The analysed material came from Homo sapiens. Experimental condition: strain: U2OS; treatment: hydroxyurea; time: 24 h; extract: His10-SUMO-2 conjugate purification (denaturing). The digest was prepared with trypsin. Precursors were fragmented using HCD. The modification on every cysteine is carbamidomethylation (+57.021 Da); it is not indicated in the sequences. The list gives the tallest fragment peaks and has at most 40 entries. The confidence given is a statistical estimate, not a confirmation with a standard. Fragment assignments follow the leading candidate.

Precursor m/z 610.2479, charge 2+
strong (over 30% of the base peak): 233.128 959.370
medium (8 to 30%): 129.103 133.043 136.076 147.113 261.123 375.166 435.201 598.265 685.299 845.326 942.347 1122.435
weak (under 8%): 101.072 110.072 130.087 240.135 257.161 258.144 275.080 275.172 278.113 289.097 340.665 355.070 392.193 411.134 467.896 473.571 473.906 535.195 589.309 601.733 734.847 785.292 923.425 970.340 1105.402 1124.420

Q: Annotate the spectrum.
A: 147.113 is y1 | 275.172 is y2 | 435.201 is y3 | 598.265 is y4 | 685.299 is y5 | 845.326 is y6 | 959.370 is y7 | 1122.435 is y8 | 261.123 is b2 | 375.166 is b3 | 535.195 is b4 | 785.292 is b6 | 129.103 is y1-H2O | 130.087 is y1-NH3 | 257.161 is y2-H2O | 258.144 is y2-NH3 | 942.347 is y7-NH3 | 1105.402 is y8-NH3 | 233.128 is a2 | 601.733 is precursor-NH3(2+) | 275.080 is int. NC | 278.113 is int. YN | 289.097 is int. CQ | 411.134 is int. CSY | 101.072 is imm. Q | 133.043 is imm. C(cam) | 136.076 is imm. Y

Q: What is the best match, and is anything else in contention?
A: PYNCSYCQK (99%)

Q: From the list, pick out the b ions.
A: b2, b3, b4 and b6.

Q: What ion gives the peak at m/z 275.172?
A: The signal at m/z 275.172 is annotated y2: the last 2 residues (QK), charge 1+.

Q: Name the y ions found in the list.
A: y1, y2, y3, y4, y5, y6, y7 and y8.

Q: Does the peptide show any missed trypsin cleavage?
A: No, none.